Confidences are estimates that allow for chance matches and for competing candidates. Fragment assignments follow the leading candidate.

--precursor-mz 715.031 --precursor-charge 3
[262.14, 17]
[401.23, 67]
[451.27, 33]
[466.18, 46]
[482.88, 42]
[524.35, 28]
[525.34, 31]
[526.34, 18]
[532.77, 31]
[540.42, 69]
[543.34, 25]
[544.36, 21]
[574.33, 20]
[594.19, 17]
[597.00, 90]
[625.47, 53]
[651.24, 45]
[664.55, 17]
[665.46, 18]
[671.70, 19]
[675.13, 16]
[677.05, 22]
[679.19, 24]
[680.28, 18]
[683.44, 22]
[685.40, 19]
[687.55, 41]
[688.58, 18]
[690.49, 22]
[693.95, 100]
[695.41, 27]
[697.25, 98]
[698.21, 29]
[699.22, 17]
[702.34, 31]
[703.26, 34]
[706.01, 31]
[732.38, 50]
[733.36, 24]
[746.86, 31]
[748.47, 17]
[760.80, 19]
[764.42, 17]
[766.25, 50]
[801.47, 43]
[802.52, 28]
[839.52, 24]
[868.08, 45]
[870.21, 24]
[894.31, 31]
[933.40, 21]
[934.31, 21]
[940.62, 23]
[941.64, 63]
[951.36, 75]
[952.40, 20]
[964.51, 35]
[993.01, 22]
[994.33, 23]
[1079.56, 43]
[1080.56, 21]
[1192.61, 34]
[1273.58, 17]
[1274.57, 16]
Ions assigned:
  262.14 y2 +SR
  466.18 y4 +GM[Oxidation]
  594.19 y5 +Q
  651.24 y6 +G
  766.25 y7 +D
  894.31 y8 +Q
  951.36 y9 +G
  532.77 y10^2 +L
  671.70 y12^2 +YD
  574.33 b3 +[TMTpro]-GVI
  702.34 b4 +Q
  801.47 b5 +V
  964.51 b6 +Y
  1079.56 b7 +D
  1192.61 b8 +L
  597.00 b8^2
  625.47 b9^2 +G
  746.86 b11^2 +QD
  839.52 b13^2 +GQ
  868.08 b14^2 +G
  941.64 b15^2 +M[Oxidation]
  934.31 y9-NH3
  685.40 b4-NH3
  802.52 b5 iso1
  952.40 y9 iso1
  1080.56 b7 iso1
ID: [TMTpro]-GVIQVYDLGQDGQGM[Oxidation]SR (prob. 99%)
Elemental formula: C84[13C]7H148N24[15N]2O31S
Calculated mass: 2142.0700 Da
Intensity explained: 45%
Backbone bonds with an ion: 13 of 16
Protein's organism: Homo sapiens
Precursor neutral mass: 2142.071 Da

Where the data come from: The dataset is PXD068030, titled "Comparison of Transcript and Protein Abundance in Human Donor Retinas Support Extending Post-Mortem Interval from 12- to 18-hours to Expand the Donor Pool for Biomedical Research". The biological material was derived from Homo sapiens. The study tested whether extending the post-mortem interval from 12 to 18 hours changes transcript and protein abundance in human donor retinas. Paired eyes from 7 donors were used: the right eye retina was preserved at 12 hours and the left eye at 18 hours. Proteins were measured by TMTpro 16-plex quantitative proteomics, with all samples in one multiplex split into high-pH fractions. Sample conditions: material: retina (macular punch inferior to fovea); mixed in multiplex: post-mortem interval 12 h and 18 h, 7 donors; fraction: high pH fraction 22% acetonitrile. Digestion: trypsin. How were the spectra acquired? On Orbitrap Eclipse, using CID. Fragment tolerance: 0.5 m/z.